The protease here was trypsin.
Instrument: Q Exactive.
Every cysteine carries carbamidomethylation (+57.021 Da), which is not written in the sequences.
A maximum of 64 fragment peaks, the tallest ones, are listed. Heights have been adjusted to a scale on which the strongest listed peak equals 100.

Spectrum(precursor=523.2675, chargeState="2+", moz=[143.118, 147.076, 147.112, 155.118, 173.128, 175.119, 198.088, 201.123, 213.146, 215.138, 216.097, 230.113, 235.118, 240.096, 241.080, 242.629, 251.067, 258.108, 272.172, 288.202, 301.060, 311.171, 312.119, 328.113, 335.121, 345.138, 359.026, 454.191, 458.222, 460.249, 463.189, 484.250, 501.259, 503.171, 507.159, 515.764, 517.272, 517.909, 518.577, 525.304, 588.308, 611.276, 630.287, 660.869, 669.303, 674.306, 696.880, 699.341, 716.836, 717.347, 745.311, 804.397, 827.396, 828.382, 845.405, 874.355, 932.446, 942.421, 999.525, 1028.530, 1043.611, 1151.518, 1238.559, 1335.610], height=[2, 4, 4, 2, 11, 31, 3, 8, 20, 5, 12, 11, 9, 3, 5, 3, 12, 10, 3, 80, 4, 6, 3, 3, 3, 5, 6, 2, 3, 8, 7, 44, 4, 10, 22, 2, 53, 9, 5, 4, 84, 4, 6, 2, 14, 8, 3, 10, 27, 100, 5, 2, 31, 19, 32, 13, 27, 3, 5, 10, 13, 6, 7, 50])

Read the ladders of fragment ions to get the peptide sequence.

From precursor m/z 523.2675 and charge 2+, the neutral mass comes to 1044.520 Da.

The y series goes from the C-terminus, and its starting value is water plus a proton (19.018):
y1 175.119: +156.101 = R
y2 288.202: +113.083 = L/I
y4 460.249: +172.047 = a gap that could be D + G
y5 517.272: +57.023 = G
y6 588.308: +71.036 = A
y7 717.347: +129.039 = E
y8 845.405: +128.058 = Q
y9 932.446: +87.041 = S
Mass difference, last y ion to MH+: 113.08 = L/I

With a proton (1.007) as the starting point, the b ladder from the N-terminus reads:
b2 201.123: +200.116 = a gap that could be L/I + S, or T + V
b4 458.222: +257.099 = a gap that could be A + W, or C(+57.02) + P, or E + Q

That gives LSQEAG<gap 172.047>LR; these steps do not settle the rest. I and L are not distinguished.

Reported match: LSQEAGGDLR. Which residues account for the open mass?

GD accounts for the 172.047 gap (calc. 172.048).
The whole peptide comes to 1044.520 Da, against 1044.520 measured.

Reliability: very high
Assignments:
173.128,a2
175.119,y1
198.088,internal SQ-H2O
201.123,b2
216.097,internal SQ
230.113,internal QE-CO
240.096,internal QE-H2O
258.108,internal QE
288.202,y2
311.171,b3-H2O
345.138,internal SQE
458.222,b4
460.249,y4
517.272,y5
588.308,y6
699.341,y7-H2O
717.347,y7
827.396,y8-H2O
828.382,y8-NH3
845.405,y8
932.446,y9